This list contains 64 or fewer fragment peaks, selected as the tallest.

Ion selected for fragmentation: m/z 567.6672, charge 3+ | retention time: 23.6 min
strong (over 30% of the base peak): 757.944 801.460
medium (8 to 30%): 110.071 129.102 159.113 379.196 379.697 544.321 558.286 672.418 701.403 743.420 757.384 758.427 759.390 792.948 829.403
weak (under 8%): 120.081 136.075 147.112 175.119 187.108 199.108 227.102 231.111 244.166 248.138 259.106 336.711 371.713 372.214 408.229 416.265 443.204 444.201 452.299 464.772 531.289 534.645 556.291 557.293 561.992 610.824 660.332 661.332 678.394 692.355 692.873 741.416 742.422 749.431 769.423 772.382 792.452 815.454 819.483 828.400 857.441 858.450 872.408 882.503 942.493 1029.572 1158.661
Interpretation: VSLSRPELFKQQLR
Estimated probability: 99%
Mods: none; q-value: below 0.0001; Observed mass: 1699.980 Da; Order not fixed by the main ion series: S4-R5, P6-E7, Q12-L13
Peaks accounted for: F immonium = 120.081, a2 = 159.113, y1 = 175.119, b2 = 187.108, int. PE-CO = 199.108, int. PE = 227.102, y5++ = 336.711, y3 = 416.265, y13+++ = 534.645, y4 = 544.321, p-NH3+++ = 561.992, y5 = 672.418, y11++ = 701.403, y12-NH3++ = 749.431, y12++ = 757.944, b7 = 769.423, y13-H2O++ = 792.452, y13-NH3++ = 792.948, y13++ = 801.460, y6 = 819.483, b8 = 882.503, b9 = 1029.572, y9 = 1158.661
Likely co-fragmented peptide: AYAHITGGGLPENLER (3+, m/z 566.62): b4 = 443.204, y4 = 531.289, b5 = 556.291, y5 = 660.332, y6 = 757.384, b9 = 828.400

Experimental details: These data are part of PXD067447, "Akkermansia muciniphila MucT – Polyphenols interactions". Species of origin: Akkermansia muciniphila ATCC BAA-835. Recorded for this sample: strain: MucT (ATCC BAA-835); material: cells; medium: basal medium; treatment: vehicle control; time: 21 h. Proteolytic enzyme: trypsin. MS2 spectra: HCD, acquired on Orbitrap Exploris 480.